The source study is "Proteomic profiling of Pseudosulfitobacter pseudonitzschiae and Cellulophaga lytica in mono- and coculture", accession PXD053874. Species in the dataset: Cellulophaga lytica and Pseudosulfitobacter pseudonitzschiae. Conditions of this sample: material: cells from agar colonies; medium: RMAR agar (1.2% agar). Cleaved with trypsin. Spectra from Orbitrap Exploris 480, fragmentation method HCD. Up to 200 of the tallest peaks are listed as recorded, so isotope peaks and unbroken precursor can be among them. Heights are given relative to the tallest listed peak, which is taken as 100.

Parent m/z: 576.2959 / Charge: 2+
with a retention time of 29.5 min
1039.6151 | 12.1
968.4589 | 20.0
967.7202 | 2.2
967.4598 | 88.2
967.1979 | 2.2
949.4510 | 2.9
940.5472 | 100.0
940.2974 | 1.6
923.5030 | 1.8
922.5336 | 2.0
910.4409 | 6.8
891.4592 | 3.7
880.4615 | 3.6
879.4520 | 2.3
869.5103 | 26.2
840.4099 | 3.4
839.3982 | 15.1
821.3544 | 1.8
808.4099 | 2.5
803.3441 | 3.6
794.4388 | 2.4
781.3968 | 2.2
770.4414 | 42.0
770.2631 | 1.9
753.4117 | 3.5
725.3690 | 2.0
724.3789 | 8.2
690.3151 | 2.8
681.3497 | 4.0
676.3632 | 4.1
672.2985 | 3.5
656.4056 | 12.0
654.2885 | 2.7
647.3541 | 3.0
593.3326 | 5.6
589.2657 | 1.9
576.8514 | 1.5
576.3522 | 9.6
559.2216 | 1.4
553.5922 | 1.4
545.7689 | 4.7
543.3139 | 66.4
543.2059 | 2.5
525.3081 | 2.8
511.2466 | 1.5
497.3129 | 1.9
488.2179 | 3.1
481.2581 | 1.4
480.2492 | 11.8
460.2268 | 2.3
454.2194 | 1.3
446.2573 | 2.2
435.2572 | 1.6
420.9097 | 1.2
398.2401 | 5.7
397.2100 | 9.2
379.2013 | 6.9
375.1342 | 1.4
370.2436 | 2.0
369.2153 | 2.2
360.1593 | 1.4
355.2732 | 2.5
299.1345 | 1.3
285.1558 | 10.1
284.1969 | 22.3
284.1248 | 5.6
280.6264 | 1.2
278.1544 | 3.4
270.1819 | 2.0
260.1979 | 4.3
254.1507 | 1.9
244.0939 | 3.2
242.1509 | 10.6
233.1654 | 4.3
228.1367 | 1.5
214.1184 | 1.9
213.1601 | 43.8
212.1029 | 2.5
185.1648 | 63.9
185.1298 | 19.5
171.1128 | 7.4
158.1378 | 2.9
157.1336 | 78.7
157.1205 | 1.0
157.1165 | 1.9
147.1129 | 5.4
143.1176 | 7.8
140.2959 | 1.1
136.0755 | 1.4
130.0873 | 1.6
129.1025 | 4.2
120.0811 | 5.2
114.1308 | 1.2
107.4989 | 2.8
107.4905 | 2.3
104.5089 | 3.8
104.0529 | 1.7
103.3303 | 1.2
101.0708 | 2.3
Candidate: AIGADMLTTMK [high]
PTMs: none
Calculated mass: 1150.5726 Da
Matched intensity: 34%
Observed mass: 1150.577 Da
Stretches of unproven order: A1-I2
Fragment ions: Imm-M (104.0529), y(1)-H2O (129.1025), y(1)-NH3 (130.0873), y(1) (147.1129), a(2) (157.1336), a(2) 13C (158.1378), b(2) (185.1298), b(3) (242.1509), internal-GAD (244.0939), y(2) (278.1544), internal-DML (360.1593), internal-GADM (375.1342), y(3) (379.2013), y(4) (480.2492), y(5) (593.3326), y(6) (724.3789), y(7) (839.3982), y(8) (910.4409), y(9)-H2O (949.4510), y(9) (967.4598), y(9) 13C (968.4589)
Another precursor seems to contribute: IVAVNLPGEIK, 2+, precursor 576.85. Ions: b(2) (213.1601), y(2) (260.1979), b(3) (284.1969), y(5) (543.3139), y(7) (770.4414), y(8) (869.5103), y(9) (940.5472), y(10) (1039.6151)